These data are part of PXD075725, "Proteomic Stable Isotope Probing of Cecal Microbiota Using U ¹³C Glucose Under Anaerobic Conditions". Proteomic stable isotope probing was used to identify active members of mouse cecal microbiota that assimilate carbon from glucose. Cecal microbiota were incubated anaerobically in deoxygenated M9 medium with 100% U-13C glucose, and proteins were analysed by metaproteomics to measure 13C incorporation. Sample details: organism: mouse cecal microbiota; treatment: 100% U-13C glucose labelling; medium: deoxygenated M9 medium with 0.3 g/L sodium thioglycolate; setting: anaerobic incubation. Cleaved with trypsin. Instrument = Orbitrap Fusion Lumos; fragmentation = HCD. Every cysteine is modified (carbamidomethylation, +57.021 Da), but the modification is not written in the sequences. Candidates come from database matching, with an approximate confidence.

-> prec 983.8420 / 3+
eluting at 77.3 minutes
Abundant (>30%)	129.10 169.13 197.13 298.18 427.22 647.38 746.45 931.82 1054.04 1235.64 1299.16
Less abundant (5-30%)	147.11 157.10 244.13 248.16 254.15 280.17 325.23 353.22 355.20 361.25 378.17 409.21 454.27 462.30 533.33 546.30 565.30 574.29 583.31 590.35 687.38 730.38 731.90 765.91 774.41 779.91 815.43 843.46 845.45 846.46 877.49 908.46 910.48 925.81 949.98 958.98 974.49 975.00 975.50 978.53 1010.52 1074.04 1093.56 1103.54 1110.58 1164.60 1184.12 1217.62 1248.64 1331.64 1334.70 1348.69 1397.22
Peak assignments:
mz,ion
169.13,int VP-CO
647.38,y7
129.10,a2
197.13,int VP
746.45,y8
1299.16,y25++
1054.04,y21++
427.22,int PVTE
931.82,y27+++
298.18,int PVT
1235.64,y13
1164.60,y12
687.38,int PVTEFL
1093.56,y11
574.29,y12-NH3++
978.53,y10
248.16,y2
877.49,y9
590.35,y6
1184.12,y23++
1110.58,y22++
254.15,b3
1397.22,y27++
462.30,y4
1248.64,y24++
1010.52,y20++
361.25,y3
975.50,y19++ M+1
280.17,int PVT-H2O
730.38,b7
147.11,y1
353.22,b4
157.10,b2
1348.69,y26++
454.27,b5
244.13,int DK
1334.70,y14
975.00,y19++
378.17,int TEF
731.90,y15++
325.23,a4
843.46,b8
910.48,y18++
583.31,b6
533.33,y5
1217.62,y13-H2O
565.30,b6-H2O
Suggested sequence: GVPVTEFLSAEELDKVAADTMVGGATLTK (confidence 99%)
Modifications: none | Calculated monoisotopic mass: 2948.5053 Da | Error: -0.4 ppm | Matched intensity: 88% | Bond coverage: 25 of 28 | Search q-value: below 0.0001 | Neutral mass: 2948.504 Da